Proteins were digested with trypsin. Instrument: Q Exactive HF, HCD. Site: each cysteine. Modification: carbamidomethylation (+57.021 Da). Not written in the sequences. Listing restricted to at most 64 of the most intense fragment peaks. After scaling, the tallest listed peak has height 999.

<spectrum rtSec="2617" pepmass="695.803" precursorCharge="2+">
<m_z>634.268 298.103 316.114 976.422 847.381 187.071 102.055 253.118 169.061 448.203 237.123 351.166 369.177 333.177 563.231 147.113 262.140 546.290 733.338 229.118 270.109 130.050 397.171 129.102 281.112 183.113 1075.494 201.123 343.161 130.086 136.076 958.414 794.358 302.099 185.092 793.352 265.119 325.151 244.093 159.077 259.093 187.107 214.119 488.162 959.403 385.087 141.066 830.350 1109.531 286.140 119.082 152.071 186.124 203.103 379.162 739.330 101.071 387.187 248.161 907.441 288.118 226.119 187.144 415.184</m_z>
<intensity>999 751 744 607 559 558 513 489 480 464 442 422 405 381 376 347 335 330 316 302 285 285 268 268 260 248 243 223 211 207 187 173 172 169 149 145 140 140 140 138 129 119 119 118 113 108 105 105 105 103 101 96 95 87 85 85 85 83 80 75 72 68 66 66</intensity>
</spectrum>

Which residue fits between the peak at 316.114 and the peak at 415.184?
Measured gap 99.070 versus residue mass 99.068: a match to valine (V).

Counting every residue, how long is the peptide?
It contains 13 residues.

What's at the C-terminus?
The residue is lysine (K).

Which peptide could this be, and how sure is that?
EGEVENVADDADK
Probability correct: 0.99

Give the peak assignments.
147.113	y1
262.140	y2
333.177	y3
448.203	y4
563.231	y5
634.268	y6
733.338	y7
847.381	y8
976.422	y9
1075.494	y10
187.071	b2
316.114	b3
415.184	b4
129.102	y1-H2O
130.086	y1-NH3
830.350	y8-NH3
958.414	y9-H2O
959.403	y9-NH3
169.061	b2-H2O
298.103	b3-H2O
397.171	b4-H2O
739.330	b7-H2O
102.055	a1
159.077	a2
288.118	a3
387.187	a4
186.124	int NV-CO
201.123	int EV-CO
214.119	int NV
229.118	int EV
244.093	int EN
286.140	int GEV
302.099	int ADD
325.151	int VEN-H2O
343.161	int VEN

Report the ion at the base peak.
m/z 634.268 is labelled y6, which refers to the last 6 residues (ADDADK), charge 1+.

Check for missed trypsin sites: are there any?
Missed cleavages: none.

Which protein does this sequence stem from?
Heat shock protein 90 (hsp-90, Q18688, Caenorhabditis elegans), residues 233 to 245.